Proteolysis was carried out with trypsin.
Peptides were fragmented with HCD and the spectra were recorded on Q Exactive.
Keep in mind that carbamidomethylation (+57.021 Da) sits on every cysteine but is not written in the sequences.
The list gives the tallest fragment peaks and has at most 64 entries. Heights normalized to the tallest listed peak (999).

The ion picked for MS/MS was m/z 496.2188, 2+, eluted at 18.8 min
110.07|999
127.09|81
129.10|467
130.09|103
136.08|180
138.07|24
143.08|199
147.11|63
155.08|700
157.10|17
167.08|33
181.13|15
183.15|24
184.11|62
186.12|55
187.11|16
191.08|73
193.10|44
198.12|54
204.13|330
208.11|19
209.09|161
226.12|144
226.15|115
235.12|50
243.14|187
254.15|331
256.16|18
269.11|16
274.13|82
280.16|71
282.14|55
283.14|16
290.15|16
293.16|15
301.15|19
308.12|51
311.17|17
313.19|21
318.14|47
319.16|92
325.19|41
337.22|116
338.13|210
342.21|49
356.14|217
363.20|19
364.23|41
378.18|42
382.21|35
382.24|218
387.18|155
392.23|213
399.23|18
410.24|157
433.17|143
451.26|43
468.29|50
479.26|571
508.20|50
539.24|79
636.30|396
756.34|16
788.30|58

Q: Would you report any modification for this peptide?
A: No modifications to list.

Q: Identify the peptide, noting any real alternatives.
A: SMHPGYDGK
Confidence: 0.99

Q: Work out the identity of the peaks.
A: 110.07 = H immonium; 129.10 = y1-H2O; 130.09 = y1-NH3; 136.08 = Y immonium; 147.11 = y1; 186.12 = y2-H2O; 187.11 = y2-NH3; 191.08 = a2; 204.13 = y2; 301.15 = y3-H2O; 318.14 = internal PGY; 319.16 = y3; 338.13 = b3-H2O; 356.14 = b3; 378.18 = y7-H2O++; 387.18 = y7++; 433.17 = internal PGYD; 539.24 = y5; 636.30 = y6; 788.30 = b7